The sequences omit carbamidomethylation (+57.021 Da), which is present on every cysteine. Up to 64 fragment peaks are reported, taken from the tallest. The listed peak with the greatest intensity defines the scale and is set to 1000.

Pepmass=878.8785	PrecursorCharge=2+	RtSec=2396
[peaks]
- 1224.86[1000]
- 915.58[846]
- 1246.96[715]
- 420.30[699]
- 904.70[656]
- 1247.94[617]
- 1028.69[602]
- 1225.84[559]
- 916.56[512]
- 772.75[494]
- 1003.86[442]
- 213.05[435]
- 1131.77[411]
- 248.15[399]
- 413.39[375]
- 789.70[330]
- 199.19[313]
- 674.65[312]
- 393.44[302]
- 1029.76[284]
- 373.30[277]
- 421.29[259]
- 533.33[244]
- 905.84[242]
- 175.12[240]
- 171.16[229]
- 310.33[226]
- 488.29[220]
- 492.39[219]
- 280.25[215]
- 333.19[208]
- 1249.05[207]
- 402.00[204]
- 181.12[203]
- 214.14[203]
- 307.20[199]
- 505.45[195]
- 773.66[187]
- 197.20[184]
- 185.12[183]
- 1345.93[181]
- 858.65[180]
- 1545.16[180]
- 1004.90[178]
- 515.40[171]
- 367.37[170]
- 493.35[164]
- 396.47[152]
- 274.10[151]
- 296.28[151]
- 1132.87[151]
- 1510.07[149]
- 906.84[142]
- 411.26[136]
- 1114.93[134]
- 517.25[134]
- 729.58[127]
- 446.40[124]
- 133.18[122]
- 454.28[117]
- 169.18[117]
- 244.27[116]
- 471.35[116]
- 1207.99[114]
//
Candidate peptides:
  SCGDLPVLGGCGYNCK, probability 99%
Modified residues: only the fixed ones | Molecular formula: C71H113N21O25S3 | Error: +2.6 ppm | Cleavages seen: 7 of 15 | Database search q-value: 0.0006 | Residues whose order the peaks leave open: S1-C2, G3-D4, P6-V7, G10-N14, C15-K16
Matched peaks:
ion	m/z
y11	1224.86
y8	915.58
b4	420.30
y9	1028.69
y11 M+1	1225.84
y8 M+1	916.56
b2	248.15
y9 M+1	1029.76
b5	533.33
y2	307.20
a5	505.45
y7	858.65
b5-H2O	515.40
y14	1510.07
b7	729.58

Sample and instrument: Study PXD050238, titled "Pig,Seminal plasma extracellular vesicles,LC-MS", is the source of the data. Organism: Sus scrofa domesticus. Recorded for this sample: strain: Yorkshire; material: seminal plasma extracellular vesicles; extract: ultracentrifugation-isolated vesicles, urea lysis, FASP trypsin digest. Proteolysis was carried out with trypsin. The instrument was Orbitrap Fusion, and the fragmentation method was HCD. Fragment masses are of low resolution, good to about 0.5 m/z.